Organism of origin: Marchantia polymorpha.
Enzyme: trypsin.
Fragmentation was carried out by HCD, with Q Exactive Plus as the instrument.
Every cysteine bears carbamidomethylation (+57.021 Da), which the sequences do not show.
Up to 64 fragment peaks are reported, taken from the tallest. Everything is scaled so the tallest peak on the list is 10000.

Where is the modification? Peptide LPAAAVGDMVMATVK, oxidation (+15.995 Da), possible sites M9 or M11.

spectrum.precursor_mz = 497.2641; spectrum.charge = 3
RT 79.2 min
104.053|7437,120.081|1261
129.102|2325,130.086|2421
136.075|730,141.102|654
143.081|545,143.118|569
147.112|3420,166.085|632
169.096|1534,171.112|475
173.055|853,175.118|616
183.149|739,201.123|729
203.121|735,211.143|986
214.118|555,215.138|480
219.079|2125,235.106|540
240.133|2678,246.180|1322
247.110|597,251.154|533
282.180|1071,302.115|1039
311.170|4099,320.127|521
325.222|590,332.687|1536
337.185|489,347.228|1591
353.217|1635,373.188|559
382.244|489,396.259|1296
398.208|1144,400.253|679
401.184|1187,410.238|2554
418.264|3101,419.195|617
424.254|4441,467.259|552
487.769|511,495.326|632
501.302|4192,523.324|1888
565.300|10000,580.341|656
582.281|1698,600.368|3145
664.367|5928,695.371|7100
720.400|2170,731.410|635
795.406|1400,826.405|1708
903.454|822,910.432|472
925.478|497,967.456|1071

Modified at M11: LPAAAVGDMVM(ox)ATVK. ion(s): y5 at 565.300, y6 at 664.367 and b9 at 826.405 | fits: M11 | does not fit: M9.

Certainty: 0.99
Peaks accounted for: 104.053 (imm M), 129.102 (y1-H2O), 130.086 (y1-NH3), 141.102 (int(PA-CO)), 143.081 (int(AA)), 143.118 (int(AV-CO)), 147.112 (y1), 169.096 (int(PA)), 171.112 (int(AV)), 173.055 (int(GD)), 183.149 (a2), 201.123 (y4-NH3^2), 211.143 (b2), 214.118 (int(AAA)), 219.079 (int(M(ox)A)), 240.133 (int(PAA)), 246.180 (y2), 247.110 (int(VM(ox))), 282.180 (b3), 302.115 (int(M(ox)AT-H2O)), 311.170 (int(PAAA)), 320.127 (int(M(ox)AT)), 325.222 (a4), 332.687 (y6^2), 347.228 (y3), 353.217 (b4), 396.259 (a5), 398.208 (y7^2), 400.253 (y4-H2O), 410.238 (int(PAAAV)), 418.264 (y4), 419.195 (int(VM(ox)AT)), 424.254 (b5), 467.259 (int(PAAAVG)), 495.326 (a6), 501.302 (y5-CH4SO), 523.324 (b6), 565.300 (y5), 580.341 (b7), 600.368 (y6-CH4SO), 664.367 (y6), 695.371 (b8), 731.410 (y7-CH4SO), 795.406 (y7), 826.405 (b9), 903.454 (y9-CH4SO), 910.432 (y8), 925.478 (b10), 967.456 (y9)